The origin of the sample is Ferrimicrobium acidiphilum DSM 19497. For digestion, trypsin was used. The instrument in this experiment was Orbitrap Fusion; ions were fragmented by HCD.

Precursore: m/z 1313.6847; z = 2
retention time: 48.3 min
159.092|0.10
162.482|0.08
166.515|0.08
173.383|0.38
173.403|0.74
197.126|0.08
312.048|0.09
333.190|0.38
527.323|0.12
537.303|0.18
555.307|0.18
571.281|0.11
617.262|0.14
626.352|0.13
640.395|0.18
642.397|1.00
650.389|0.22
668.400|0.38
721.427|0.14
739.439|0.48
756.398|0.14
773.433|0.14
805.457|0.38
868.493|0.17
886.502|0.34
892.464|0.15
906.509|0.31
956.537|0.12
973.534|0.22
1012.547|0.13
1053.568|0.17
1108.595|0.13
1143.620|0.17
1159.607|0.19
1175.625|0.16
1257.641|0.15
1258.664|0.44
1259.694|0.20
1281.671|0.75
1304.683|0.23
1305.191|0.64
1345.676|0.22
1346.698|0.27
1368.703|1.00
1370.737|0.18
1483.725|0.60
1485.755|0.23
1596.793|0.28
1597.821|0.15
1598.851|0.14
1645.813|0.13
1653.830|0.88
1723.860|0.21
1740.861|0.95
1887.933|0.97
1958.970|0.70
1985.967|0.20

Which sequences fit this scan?
LPVGSTIAFSGLDSPMFTYPLVGTR, probability 0.99

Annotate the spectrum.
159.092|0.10 none
162.482|0.08 none
166.515|0.08 none
173.383|0.38 none
173.403|0.74 none
197.126|0.08 none
312.048|0.09 none
333.190|0.38 y(3)
527.323|0.12 y(5)-H2O
537.303|0.18 b(6)-H2O
555.307|0.18 b(6)
571.281|0.11 none
617.262|0.14 none
626.352|0.13 none
640.395|0.18 none
642.397|1.00 y(6)
650.389|0.22 b(7)-H2O
668.400|0.38 b(7)
721.427|0.14 b(8)-H2O
739.439|0.48 b(8)
756.398|0.14 none
773.433|0.14 none
805.457|0.38 y(7)
868.493|0.17 b(9)-H2O
886.502|0.34 b(9)
892.464|0.15 none
906.509|0.31 y(8)
956.537|0.12 none
973.534|0.22 b(10)
1012.547|0.13 b(11)-H2O
1053.568|0.17 y(9)
1108.595|0.13 none
1143.620|0.17 b(12)
1159.607|0.19 none
1175.625|0.16 none
1257.641|0.15 none
1258.664|0.44 b(13)
1259.694|0.20 none
1281.671|0.75 y(11)
1304.683|0.23 precursor-H2O++
1305.191|0.64 precursor-NH3++
1345.676|0.22 b(14)
1346.698|0.27 none
1368.703|1.00 y(12)
1370.737|0.18 none
1483.725|0.60 y(13)
1485.755|0.23 none
1596.793|0.28 y(14)
1597.821|0.15 none
1598.851|0.14 none
1645.813|0.13 none
1653.830|0.88 y(15)
1723.860|0.21 y(16)-NH3
1740.861|0.95 y(16)
1887.933|0.97 y(17)
1958.970|0.70 y(18)
1985.967|0.20 none

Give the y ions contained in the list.
y3, y6, y7, y8, y9, y11, y12, y13, y14, y15, y16, y17 and y18.